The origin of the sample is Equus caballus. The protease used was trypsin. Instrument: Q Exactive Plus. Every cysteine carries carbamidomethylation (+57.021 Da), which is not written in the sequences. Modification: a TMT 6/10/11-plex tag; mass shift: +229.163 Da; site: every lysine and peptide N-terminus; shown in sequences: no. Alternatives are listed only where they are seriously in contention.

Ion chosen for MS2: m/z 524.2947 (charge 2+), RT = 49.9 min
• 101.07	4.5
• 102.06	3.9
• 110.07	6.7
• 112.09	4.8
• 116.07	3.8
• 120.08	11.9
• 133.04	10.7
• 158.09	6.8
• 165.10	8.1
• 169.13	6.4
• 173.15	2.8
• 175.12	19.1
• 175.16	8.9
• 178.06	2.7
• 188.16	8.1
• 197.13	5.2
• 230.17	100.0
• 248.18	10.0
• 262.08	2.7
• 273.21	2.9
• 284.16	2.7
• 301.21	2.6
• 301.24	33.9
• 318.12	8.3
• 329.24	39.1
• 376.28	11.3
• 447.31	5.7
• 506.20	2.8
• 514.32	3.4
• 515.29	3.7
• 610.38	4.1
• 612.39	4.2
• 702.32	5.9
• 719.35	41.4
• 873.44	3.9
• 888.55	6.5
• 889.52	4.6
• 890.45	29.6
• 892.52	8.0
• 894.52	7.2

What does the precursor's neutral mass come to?
1046.575 Da, i.e. (m/z − 1.00728) × 2.

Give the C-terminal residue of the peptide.
R, that is, arginine.

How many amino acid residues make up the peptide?
7 amino acid residues.

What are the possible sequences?
- VPVSTCR | strong

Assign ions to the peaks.
112.09 = imm R-NH3; 133.04 = imm C(cam); 158.09 = y1-NH3; 175.12 = y1; 230.17 = tag ion; 284.16 = internal PVS; 301.24 = a1; 318.12 = y2-NH3; 329.24 = b1; 506.20 = y4-NH3; 515.29 = precursor-H2O++; 612.39 = b4; 702.32 = y6-NH3; 719.35 = y6

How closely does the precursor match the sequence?
By calculation the m/z is 524.2946, which means an error of +0.3 ppm.

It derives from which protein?
Fc gamma binding protein (FCGBP, A0A3Q2I7S8), residues 170 to 176.